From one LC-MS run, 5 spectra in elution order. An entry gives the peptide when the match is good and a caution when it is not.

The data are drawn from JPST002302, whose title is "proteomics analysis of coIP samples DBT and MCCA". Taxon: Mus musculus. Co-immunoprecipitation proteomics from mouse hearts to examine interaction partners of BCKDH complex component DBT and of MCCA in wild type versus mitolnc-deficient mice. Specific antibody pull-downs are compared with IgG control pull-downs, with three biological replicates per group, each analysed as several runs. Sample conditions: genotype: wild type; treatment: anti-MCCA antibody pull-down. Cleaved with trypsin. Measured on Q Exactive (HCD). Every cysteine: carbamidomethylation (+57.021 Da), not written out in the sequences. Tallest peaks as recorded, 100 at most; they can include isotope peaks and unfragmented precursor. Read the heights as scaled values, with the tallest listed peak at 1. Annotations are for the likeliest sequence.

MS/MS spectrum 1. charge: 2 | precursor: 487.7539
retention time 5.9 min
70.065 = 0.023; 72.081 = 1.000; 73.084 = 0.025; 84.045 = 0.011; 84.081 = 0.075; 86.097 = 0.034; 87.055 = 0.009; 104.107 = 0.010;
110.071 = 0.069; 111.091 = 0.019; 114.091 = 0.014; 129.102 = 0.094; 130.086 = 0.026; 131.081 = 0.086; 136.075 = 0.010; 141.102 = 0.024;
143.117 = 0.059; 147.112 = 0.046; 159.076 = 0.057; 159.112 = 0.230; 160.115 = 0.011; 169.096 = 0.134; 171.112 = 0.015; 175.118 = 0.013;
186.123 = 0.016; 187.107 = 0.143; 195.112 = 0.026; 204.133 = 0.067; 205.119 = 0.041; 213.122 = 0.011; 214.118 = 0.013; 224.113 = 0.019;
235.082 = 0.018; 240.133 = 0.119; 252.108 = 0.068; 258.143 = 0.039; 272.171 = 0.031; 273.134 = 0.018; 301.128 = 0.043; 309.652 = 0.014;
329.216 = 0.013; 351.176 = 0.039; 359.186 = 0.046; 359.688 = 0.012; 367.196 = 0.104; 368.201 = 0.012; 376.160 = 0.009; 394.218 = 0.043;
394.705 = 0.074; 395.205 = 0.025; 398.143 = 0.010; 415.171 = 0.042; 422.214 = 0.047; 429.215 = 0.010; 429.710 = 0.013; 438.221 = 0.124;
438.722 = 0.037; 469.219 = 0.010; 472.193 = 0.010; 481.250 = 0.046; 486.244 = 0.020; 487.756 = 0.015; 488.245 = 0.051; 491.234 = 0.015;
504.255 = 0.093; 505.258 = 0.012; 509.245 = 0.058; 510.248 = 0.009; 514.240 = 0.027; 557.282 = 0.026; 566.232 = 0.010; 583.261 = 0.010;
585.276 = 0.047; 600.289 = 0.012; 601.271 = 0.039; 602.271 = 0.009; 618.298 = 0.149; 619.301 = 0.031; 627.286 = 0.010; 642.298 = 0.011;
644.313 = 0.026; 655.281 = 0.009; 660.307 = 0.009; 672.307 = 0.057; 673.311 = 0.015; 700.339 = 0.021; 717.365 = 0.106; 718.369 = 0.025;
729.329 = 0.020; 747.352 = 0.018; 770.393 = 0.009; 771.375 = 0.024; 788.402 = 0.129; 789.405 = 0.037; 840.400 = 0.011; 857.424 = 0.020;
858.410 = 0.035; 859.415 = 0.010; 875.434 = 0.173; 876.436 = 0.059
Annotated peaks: 147.112 = y1, 204.133 = y2, 367.196 = y3, 504.255 = y4, 618.298 = y5, 309.652 = y5^2+, 717.365 = y6, 359.186 = y6^2+, 788.402 = y7, 394.705 = y7^2+, 875.434 = y8, 438.221 = y8^2+, 187.107 = b2, 258.143 = b3, 771.375 = b7, 129.102 = y1-H2O, 130.086 = y1-NH3, 186.123 = y2-H2O, 486.244 = y4-H2O, 601.271 = y5-NH3, 700.339 = y6-NH3, 857.424 = y8-H2O, 858.410 = y8-NH3, 429.215 = y8-H2O^2+, 429.710 = y8-NH3^2+, 169.096 = b2-H2O, 240.133 = b3-H2O, 159.112 = a2, 487.756 = parent^2+, 131.081 = SA-CO internal, 143.117 = AV-CO internal, 159.076 = SA internal, 171.112 = AV internal, 214.118 = VN internal, 224.113 = NH-CO internal, 252.108 = NH internal, 273.134 = HY-CO internal, 301.128 = HY internal, 351.176 = VNH internal, 415.171 = NHY internal, 422.214 = AVNH internal, 472.193 = NHYG internal, 514.240 = VNHY internal, 72.081 = imm. V, 84.081 = imm. K-NH3, 87.055 = imm. N, 110.071 = imm. H, 136.075 = imm. Y, 73.084 = imm. V iso1, 160.115 = a2 iso1, 359.688 = y6^2+ iso1, 368.201 = y3 iso1, 395.205 = y7^2+ iso1, 438.722 = y8^2+ iso1, 505.258 = y4 iso1, 602.271 = y5-NH3 iso1, 619.301 = y5 iso1, 718.369 = y6 iso1, 789.405 = y7 iso1, 859.415 = y8-NH3 iso1, 876.436 = y8 iso1
Best hit: VSAVNHYGK (near certain, 99%)
Protein's organism: Mus musculus

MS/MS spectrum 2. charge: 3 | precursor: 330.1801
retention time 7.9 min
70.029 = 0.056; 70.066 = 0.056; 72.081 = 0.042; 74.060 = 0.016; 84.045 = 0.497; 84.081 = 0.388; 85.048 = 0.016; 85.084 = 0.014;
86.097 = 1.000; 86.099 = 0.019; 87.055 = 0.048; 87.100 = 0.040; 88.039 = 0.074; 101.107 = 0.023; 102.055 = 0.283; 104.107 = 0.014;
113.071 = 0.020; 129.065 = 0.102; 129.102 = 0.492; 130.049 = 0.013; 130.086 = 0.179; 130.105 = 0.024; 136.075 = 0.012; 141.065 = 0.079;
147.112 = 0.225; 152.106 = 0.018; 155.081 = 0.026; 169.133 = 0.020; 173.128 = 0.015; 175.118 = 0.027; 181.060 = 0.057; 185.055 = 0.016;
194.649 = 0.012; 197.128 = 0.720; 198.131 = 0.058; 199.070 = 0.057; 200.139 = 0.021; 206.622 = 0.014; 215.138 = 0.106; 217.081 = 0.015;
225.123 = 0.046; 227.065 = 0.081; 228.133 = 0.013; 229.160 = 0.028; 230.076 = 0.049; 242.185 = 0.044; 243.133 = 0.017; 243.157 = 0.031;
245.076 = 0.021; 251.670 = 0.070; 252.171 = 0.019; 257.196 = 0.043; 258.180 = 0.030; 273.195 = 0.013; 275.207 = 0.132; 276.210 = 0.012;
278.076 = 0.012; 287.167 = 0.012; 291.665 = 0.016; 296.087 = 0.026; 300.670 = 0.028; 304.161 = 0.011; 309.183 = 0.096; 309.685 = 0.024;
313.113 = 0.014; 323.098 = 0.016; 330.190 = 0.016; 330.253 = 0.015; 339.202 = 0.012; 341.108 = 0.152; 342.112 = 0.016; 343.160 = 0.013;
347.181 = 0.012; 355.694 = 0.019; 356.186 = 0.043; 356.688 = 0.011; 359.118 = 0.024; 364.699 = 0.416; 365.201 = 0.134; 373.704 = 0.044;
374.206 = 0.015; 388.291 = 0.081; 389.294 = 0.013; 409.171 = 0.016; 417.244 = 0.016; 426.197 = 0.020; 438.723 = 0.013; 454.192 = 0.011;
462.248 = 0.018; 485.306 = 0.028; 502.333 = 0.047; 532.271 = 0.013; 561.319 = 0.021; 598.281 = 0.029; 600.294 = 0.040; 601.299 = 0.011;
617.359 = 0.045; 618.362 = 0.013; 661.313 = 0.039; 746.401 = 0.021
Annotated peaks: 147.112 = y1, 74.060 = y1^2+, 275.207 = y2, 388.291 = y3, 194.649 = y3^2+, 502.333 = y4, 251.670 = y4^2+, 617.359 = y5, 309.183 = y5^2+, 746.401 = y6, 373.704 = y6^2+, 287.167 = y7^3+, 243.133 = b2, 129.102 = y1-H2O, 130.086 = y1-NH3, 257.196 = y2-H2O, 258.180 = y2-NH3, 485.306 = y4-NH3, 243.157 = y4-NH3^2+, 300.670 = y5-NH3^2+, 364.699 = y6-H2O^2+, 225.123 = b2-H2O, 102.055 = a1, 215.138 = a2, 200.139 = NL-CO internal, 217.081 = ED-CO internal, 227.065 = ED-H2O internal, 228.133 = NL internal, 230.076 = DN internal, 242.185 = LK internal, 245.076 = ED internal, 341.108 = EDN-H2O internal, 343.160 = DNL internal, 359.118 = EDN internal, 84.045 = imm. E-H2O, 84.081 = imm. K-NH3, 86.097 = imm. L/I, 87.055 = imm. N, 88.039 = imm. D, 101.107 = imm. K, 85.048 = imm. E-H2O iso1, 85.084 = imm. K-NH3 iso1, 87.100 = imm. L/I iso1, 130.105 = y1-H2O iso1, 252.171 = y4^2+ iso1, 276.210 = y2 iso1, 309.685 = y5^2+ iso1, 342.112 = EDN-H2O internal iso1, 365.201 = y6-H2O^2+ iso1, 374.206 = y6^2+ iso1, 389.294 = y3 iso1, 618.362 = y5 iso1
Best hit: ELEDNLKK (near certain, 99%)
Protein's organism: Mus musculus

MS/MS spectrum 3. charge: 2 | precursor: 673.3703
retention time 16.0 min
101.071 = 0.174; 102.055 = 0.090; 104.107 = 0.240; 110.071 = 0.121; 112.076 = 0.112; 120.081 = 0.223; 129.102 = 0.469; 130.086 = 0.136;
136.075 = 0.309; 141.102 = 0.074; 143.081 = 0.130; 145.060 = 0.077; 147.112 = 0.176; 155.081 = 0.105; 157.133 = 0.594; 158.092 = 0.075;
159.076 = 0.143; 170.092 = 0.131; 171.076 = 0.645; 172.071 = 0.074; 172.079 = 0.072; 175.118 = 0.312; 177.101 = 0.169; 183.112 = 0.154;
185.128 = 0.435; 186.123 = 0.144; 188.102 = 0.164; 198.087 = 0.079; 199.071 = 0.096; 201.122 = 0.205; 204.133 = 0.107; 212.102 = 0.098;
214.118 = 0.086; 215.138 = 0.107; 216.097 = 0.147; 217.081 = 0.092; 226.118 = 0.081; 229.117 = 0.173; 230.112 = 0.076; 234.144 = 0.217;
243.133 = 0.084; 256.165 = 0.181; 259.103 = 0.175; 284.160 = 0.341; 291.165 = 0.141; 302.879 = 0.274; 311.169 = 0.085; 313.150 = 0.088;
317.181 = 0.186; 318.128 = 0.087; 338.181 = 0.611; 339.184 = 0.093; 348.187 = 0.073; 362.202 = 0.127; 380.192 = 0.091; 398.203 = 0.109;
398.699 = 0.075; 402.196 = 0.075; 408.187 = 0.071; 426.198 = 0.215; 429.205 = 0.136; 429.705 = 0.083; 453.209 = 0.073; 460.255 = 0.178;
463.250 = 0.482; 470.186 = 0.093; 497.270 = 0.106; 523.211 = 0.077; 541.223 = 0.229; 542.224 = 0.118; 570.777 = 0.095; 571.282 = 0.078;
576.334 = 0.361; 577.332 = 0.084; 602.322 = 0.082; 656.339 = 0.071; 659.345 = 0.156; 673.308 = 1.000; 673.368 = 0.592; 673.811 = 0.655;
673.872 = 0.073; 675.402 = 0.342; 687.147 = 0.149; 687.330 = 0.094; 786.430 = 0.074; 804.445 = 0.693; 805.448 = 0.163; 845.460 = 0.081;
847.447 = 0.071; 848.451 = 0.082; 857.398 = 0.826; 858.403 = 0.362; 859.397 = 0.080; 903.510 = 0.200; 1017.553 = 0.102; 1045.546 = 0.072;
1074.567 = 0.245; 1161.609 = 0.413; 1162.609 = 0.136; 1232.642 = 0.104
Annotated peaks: 147.112 = y1, 234.144 = y2, 362.202 = y3, 463.250 = y4, 576.334 = y5, 675.402 = y6, 804.445 = y7, 903.510 = y8, 1017.553 = y9, 1074.567 = y10, 1161.609 = y11, 1232.642 = y12, 185.128 = b2, 129.102 = y1-H2O, 130.086 = y1-NH3, 786.430 = y7-H2O, 311.169 = b4-H2O, 426.198 = b5-NH3, 157.133 = a2, 673.368 = parent^2+, 198.087 = ASG-H2O internal, 216.097 = ASG internal, 259.103 = SGN internal, 101.071 = imm. Q, 102.055 = imm. E, 577.332 = y5 iso1, 673.872 = parent^2+ iso1, 805.448 = y7 iso1, 1162.609 = y11 iso1
Best hit: LASGNVEVLTQSK (near certain, 99%)
Protein's organism: Mus musculus

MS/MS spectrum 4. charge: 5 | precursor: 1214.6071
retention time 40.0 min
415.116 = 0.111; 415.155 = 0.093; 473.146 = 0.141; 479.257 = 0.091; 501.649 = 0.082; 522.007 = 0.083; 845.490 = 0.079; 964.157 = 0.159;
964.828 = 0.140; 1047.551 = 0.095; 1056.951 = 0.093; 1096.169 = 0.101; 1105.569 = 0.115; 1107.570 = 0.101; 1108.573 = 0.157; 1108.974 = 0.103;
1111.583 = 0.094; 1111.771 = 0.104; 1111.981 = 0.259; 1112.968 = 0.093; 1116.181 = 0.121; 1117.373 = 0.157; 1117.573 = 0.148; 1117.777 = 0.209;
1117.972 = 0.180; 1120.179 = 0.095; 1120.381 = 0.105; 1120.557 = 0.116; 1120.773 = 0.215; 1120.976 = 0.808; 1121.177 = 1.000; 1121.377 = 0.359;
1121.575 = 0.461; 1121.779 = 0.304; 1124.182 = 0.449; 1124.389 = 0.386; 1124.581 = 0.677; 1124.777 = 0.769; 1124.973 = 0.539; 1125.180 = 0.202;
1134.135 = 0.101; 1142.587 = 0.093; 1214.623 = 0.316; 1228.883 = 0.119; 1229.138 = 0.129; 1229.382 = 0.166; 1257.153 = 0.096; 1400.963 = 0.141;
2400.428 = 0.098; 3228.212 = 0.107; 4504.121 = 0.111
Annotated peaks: no assignments
Best hit: unassigned

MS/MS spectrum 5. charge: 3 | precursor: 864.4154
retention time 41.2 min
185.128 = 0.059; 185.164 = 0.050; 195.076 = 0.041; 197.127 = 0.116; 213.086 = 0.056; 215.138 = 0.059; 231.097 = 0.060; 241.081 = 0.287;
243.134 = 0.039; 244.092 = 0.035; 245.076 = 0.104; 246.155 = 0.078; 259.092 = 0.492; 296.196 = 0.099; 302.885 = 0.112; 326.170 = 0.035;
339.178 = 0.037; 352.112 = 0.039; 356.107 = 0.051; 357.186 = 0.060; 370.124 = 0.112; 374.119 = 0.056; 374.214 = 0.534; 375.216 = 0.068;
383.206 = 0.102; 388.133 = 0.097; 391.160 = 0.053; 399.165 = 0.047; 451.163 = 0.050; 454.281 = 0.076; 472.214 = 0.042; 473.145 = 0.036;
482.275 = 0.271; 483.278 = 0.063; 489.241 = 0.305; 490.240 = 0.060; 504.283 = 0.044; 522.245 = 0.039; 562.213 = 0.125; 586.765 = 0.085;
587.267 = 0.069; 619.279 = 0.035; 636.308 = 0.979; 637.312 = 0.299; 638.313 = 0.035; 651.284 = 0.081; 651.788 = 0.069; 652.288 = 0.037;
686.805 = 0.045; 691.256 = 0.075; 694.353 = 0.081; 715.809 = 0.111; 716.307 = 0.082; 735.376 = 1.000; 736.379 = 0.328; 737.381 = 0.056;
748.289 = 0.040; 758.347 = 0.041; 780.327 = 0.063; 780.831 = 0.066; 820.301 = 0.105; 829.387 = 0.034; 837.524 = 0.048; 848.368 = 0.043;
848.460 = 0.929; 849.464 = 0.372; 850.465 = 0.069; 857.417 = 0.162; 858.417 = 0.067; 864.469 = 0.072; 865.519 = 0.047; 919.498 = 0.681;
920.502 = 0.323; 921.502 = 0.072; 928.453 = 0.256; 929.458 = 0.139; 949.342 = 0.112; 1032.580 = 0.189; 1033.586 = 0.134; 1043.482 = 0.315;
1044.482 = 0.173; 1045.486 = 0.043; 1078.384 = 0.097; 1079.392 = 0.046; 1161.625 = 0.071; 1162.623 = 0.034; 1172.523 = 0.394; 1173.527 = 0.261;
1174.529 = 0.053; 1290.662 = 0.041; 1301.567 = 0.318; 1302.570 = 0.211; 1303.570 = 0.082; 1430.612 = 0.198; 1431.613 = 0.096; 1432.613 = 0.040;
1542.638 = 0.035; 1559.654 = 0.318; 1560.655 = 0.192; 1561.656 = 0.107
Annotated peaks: 246.155 = y2, 374.214 = y3, 489.241 = y4, 636.308 = y5, 735.376 = y6, 848.460 = y7, 919.498 = y8, 1032.580 = y9, 1161.625 = y10, 1290.662 = y11, 197.127 = b2, 296.196 = b3, 482.275 = b4, 694.353 = b6, 857.417 = b7, 928.453 = b8, 1043.482 = b9, 1172.523 = b10, 1301.567 = b11, 1430.612 = b12, 1559.654 = b13, 357.186 = y3-NH3, 472.214 = y4-NH3, 619.279 = y5-NH3, 454.281 = a4, 185.128 = LA internal, 213.086 = PD internal, 215.138 = EL-CO internal, 231.097 = EE-CO internal, 241.081 = EE-H2O internal, 243.134 = EL internal, 244.092 = DQ internal, 245.076 = DE internal, 259.092 = EE internal, 356.107 = DEE-H2O internal, 370.124 = EEE-H2O internal, 374.119 = DEE internal, 383.206 = PVW internal, 388.133 = EEE internal, 391.160 = FDQ internal, 399.165 = WPD internal, 562.213 = PDYAD internal, 691.256 = PDYADE internal, 758.347 = PVWPDY internal, 375.216 = y3 iso1, 483.278 = b4 iso1, 490.240 = y4 iso1, 637.312 = y5 iso1, 638.313 = y5 iso2, 736.379 = y6 iso1, 737.381 = y6 iso2, 849.464 = y7 iso1, 850.465 = y7 iso2, 858.417 = b7 iso1, 920.502 = y8 iso1, 921.502 = y8 iso2, 929.458 = b8 iso1, 1033.586 = y9 iso1, 1044.482 = b9 iso1, 1045.486 = b9 iso2, 1162.623 = y10 iso1, 1173.527 = b10 iso1, 1174.529 = b10 iso2, 1302.570 = b11 iso1, 1303.570 = b11 iso2, 1431.613 = b12 iso1, 1432.613 = b12 iso2, 1560.655 = b13 iso1, 1561.656 = b13 iso2
Best hit: VPVWPDYADEEEELALVFDQAR (very likely, 85%) / PVVWPDYADEEEELALVFDQAR (long shot, 15%)
The order of two neighbouring residues is in doubt.
Protein's organism: Mus musculus